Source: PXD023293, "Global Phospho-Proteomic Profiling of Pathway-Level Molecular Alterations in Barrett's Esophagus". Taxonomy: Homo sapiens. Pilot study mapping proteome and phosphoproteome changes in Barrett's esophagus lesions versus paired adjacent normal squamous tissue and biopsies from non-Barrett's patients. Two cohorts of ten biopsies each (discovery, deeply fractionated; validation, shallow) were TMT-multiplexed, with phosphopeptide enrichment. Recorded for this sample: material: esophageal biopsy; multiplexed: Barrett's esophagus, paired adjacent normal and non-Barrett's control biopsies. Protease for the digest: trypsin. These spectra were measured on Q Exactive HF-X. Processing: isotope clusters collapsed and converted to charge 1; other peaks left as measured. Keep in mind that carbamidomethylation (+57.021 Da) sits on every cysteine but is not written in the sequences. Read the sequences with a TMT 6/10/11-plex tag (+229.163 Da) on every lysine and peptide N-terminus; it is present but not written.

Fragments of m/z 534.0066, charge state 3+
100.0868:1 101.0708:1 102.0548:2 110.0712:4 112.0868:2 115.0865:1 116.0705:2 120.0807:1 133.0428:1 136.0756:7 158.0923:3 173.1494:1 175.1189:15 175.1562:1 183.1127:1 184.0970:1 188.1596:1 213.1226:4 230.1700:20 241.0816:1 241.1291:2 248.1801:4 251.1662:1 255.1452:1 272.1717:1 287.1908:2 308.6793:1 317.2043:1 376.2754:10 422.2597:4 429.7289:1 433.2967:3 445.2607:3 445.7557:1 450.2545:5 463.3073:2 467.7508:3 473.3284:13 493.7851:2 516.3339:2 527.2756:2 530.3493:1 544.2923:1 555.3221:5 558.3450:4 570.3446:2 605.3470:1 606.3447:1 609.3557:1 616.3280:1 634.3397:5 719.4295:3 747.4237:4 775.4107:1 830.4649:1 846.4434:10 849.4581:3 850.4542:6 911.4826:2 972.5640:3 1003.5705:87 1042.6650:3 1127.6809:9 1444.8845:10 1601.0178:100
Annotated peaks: 376.28 y1+ +K; 473.33 y2+ +P; 1042.67 y5+ +PKD; 317.20 b1+ +S; 445.26 b3+ +GA; 558.35 b4+ +I; 1127.68 b7+ +PKD; 570.34 y3-H2O+; 530.35 a4+; 230.17 intact tag
Candidates, best first:
- SGAIPKDPK (confidence 0.90)
PTMs: only the fixed ones | Mass error: +1.0 ppm | Backbone bonds with an ion: 5 of 8 | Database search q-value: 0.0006 | From protein: 1-phosphatidylinositol 4,5-bisphosphate phosphodiesterase beta-4 (PLCB4, Q15147) | Precursor neutral mass: 1598.998 Da | Order taken from the database: G2-A3, P5-D7